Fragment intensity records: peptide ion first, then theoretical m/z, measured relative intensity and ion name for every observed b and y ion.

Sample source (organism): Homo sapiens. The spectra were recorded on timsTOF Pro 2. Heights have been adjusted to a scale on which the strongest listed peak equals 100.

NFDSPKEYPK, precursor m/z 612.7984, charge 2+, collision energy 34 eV
244.166 20 y2
262.119 16 b2
377.146 19 b3
407.229 44 y3
464.178 18 b4
536.271 54 y4
761.419 38 y6
818.368 37 b7
848.451 33 y7
963.478 100 y8
981.431 30 b8
1110.547 24 y9

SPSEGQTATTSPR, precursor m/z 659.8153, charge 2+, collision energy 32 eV
272.172 27 y2
359.204 73 y3
401.167 52 b4
458.188 55 b5
460.251 50 y4
561.299 65 y5
586.247 100 b6
632.336 36 y6
687.294 67 b7
733.384 83 y7
758.332 9 b8
859.379 58 b9
861.442 20 y8
918.464 37 y9
1047.506 28 y10
1134.539 47 y11

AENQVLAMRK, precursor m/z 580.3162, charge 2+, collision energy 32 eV
315.130 26 b3
434.254 86 y3
443.188 38 b4
505.292 33 y4
542.257 39 b5
618.376 100 y5
655.341 19 b6
717.444 83 y6
726.378 21 b7
845.503 64 y7
857.419 17 b8
959.545 36 y8
1013.520 27 b9
1088.588 21 y9

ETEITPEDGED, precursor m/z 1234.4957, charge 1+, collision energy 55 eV
360.140 5 b3
435.136 9 y4
473.224 15 b4
574.272 23 b5
661.231 100 y6
671.325 12 b6
762.279 44 y7
800.367 16 b7
875.363 4 y8
915.394 16 b8
972.416 13 b9
1004.405 13 y9
1101.458 7 b10